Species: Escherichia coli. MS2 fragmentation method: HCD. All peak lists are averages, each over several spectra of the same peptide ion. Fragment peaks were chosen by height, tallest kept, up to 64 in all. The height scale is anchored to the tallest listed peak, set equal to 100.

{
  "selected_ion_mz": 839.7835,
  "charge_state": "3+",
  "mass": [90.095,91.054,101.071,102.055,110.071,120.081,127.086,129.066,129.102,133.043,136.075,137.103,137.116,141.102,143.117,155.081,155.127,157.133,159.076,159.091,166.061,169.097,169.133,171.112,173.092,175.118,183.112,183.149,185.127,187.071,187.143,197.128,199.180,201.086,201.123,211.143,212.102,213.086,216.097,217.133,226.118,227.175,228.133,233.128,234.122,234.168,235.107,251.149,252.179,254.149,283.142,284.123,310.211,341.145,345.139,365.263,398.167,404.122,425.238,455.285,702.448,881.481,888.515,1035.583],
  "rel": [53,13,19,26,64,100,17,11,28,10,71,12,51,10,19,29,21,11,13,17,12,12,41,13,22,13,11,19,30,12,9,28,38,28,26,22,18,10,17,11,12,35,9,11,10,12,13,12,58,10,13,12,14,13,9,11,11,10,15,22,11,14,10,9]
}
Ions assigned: 155.127 [y1]; 252.179 [y2]; 365.263 [y3]; 881.481 [y8]; 227.175 [b2]; 455.285 [b4]; 137.116 [y1-H2O]; 234.168 [y2-H2O]; 199.180 [a2]; 102.055 [immonium E]; 133.043 [immonium C(cam)]
Top hit: LLIDIC(+57.02)GGEAGPVIDITNEATLPK(+8.01) - 90%
Formula: C104[13C]6H185N25[15N]2O37S; Intensity explained: 22%; Bonds covered: 6 of 23; Protein's organism: Escherichia coli